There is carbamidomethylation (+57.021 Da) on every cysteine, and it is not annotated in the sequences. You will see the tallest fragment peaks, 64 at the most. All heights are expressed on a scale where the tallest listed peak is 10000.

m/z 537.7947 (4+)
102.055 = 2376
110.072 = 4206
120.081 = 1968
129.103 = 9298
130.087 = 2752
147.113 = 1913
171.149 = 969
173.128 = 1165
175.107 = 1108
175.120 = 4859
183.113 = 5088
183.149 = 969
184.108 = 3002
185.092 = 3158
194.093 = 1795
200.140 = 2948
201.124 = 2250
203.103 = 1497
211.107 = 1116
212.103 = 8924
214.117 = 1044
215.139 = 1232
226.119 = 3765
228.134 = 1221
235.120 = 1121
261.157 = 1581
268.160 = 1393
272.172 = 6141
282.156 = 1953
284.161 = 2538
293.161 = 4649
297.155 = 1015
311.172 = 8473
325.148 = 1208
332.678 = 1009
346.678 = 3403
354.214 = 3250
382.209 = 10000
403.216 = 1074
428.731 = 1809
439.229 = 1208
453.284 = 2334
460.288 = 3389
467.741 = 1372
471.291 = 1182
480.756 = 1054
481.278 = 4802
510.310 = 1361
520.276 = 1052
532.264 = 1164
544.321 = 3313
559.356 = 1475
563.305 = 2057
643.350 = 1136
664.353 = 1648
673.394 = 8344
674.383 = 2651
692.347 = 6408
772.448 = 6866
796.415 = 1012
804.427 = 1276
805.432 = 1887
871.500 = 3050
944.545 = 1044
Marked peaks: 175.120 -> y1 +R | 460.288 -> y4 +ATL | 559.356 -> y5 +V | 673.394 -> y6 +N | 563.305 -> b5 | 282.156 -> b5++ | 692.347 -> b6 +E | 346.678 -> b6++ | 805.432 -> b7 +I | 403.216 -> b7++ | 467.741 -> b8++ +E | 532.264 -> b9++ +E | 664.353 -> a6 | 102.055 -> E immonium | 110.072 -> H immonium
Candidate: HRTPAEIEEANKVNVATLR
Confidence: 0.99
PTMs: none; Theoretical neutral mass: 2147.1447 Da; Error: +2.3 ppm; Intensity explained: 25%; Cleavages seen: 9 of 18; Protein: Cytochrome b-c1 complex subunit Rieske, mitochondrial (fes-1, P07056); Residues: 135-153; Protein's organism: Neurospora crassa; Residues the ladder does not order: H1-A5, A10-V13, A16-L18

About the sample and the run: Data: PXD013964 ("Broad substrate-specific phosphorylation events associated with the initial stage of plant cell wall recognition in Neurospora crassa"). The sample derives from Neurospora crassa. Sample conditions: strain: FGSC 2489; genotype: wild type; medium: Vogel's salts, pre-grown on 2% sucrose; treatment: D-galacturonic acid + L-rhamnose; dose: 1 mM each; time: 2 minute. The digest was prepared with trypsin. Measurements were performed with Q Exactive as the instrument.